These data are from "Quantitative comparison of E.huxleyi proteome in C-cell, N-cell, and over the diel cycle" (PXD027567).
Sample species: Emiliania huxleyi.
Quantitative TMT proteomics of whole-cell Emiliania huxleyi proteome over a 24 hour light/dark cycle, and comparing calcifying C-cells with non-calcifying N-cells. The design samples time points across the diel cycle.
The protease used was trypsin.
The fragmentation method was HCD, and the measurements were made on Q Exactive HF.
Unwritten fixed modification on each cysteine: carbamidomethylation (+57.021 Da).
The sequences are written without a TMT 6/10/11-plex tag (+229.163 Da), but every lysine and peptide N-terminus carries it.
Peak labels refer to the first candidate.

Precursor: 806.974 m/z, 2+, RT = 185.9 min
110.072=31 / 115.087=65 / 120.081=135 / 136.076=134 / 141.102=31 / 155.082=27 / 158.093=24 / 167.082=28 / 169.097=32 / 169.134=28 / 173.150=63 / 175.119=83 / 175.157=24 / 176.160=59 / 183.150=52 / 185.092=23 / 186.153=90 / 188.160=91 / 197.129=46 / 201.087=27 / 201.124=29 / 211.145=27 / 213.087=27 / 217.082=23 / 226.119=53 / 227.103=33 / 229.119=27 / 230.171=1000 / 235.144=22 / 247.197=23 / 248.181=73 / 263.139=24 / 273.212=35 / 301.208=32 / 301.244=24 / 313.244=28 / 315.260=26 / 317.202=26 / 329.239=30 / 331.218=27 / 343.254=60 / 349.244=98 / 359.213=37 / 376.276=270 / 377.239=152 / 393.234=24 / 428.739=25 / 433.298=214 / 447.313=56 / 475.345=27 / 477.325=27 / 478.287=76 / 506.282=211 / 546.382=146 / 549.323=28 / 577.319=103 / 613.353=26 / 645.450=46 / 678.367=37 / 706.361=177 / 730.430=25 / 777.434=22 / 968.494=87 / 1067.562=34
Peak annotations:
immonium F: 120.081
immonium Y: 136.076
int EA: 201.087
int EV-CO: 201.124
int EV: 229.119
tag ion: 230.171
int VY-CO: 235.144
int VY: 263.139
a(1): 349.244
y(1): 376.276
b(1): 377.239
y(2): 433.298
a(2): 478.287
b(2): 506.282
y(3): 546.382
a(3): 549.323
b(3): 577.319
y(4): 645.450
a(4): 678.367
b(4): 706.361
b(6): 968.494
b(7): 1067.562
Possible identities:
  FEAEVYVLGK - firm
PTMs: only the fixed ones
Elemental formula: C71[13C]8H123N13[15N]2O20
Theoretical neutral mass: 1611.9278 Da
Intensity explained: 66%
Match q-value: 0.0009
Protein match: Elongation factor Tu, chloroplastic (tufA, Q4G342)
Location: 313-322
Precursor neutral mass: 1611.933 Da
Order taken from the database: V5-Y6